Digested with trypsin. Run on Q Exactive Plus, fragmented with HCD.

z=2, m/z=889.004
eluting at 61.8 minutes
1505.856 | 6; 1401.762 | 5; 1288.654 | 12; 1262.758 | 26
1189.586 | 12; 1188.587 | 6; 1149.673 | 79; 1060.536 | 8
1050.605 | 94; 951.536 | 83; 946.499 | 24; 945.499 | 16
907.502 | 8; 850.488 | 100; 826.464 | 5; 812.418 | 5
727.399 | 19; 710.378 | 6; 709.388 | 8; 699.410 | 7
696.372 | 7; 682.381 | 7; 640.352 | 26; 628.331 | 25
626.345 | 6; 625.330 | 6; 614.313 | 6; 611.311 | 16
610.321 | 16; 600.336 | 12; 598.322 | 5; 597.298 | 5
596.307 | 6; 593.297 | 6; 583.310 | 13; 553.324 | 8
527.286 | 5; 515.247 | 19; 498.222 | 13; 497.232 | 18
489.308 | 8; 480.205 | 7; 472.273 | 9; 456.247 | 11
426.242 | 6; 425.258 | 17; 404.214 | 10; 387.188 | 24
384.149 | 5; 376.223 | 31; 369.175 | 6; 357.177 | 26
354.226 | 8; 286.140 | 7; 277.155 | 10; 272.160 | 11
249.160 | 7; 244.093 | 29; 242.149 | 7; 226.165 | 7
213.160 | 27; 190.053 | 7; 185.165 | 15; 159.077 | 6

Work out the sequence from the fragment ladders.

The 2+ precursor at m/z 889.004 corresponds to a neutral mass of 1775.993 Da.

Start at 19.018 (water plus a proton) and follow the y series from the C-terminus:
y(n) 226.165: +207.147 = a gap, not read here
y(n) 354.226: +128.061 = Q
y(n) 425.258: +71.032 = A
y(n) 553.324: +128.066 = Q
y(n) 640.352: +87.028 = S
y(n) 850.488: +210.136 = a gap that may be L/I + P (this step gives no order)
y(n) 951.536: +101.048 = T
y(n) 1050.605: +99.069 = V
y(n) 1149.673: +99.068 = V
y(n) 1262.758: +113.085 = L/I
y(n) 1505.856: +243.098 = a gap that may be D + Q, or E + N, or G + W (this step gives no order)
Mass difference, last y ion to MH+: 271.14 = a gap that may be D + R (this step gives no order)

b ladder as read from the N-terminus, with a proton (1.007) as the base:
b2 159.077: +158.070 = a gap that may be A + S, or G + T (this step gives no order)
b3 272.160: +113.083 = L/I
b4 387.188: +115.028 = D
b5 515.247: +128.059 = Q
b6 628.331: +113.084 = L/I
b7 727.399: +99.068 = V
b8 826.464: +99.065 = V

Putting the steps together: {158.070}LDQLVVT{210.136}SQAQ{207.147}. This is not a full sequence. I and L are not distinguished.

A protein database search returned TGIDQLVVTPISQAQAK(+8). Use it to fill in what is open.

TG weighs 158.069, for the gap of 158.070.
PI weighs 210.137, for the gap of 210.136.
AK(+8) weighs 207.146, for the gap of 207.147.
The peptide's calculated mass is 1775.987 Da.

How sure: 0.99
Assignments: 159.077 (b2+), 185.165 (internal-LV-CO), 213.160 (internal-LV), 226.165 (y2+), 242.149 (internal-QL), 244.093 (internal-DQ), 272.160 (b3+), 286.140 (internal-GID), 354.226 (y3+), 357.177 (internal-IDQ), 369.175 (b4-H2O+), 387.188 (b4+), 425.258 (y4+), 456.247 (internal-DQLV), 497.232 (b5-H2O+), 498.222 (b5-NH3+), 515.247 (b5+), 553.324 (y5+), 600.336 (a6+), 610.321 (b6-H2O+), 625.330 (internal-PISQAQ), 628.331 (b6+), 640.352 (y6+), 709.388 (b7-H2O+), 710.378 (b7-NH3+), 727.399 (b7+), 826.464 (b8+), 850.488 (y8+), 951.536 (y9+), 1050.605 (y10+), 1149.673 (y11+), 1262.758 (y12+), 1505.856 (y14+)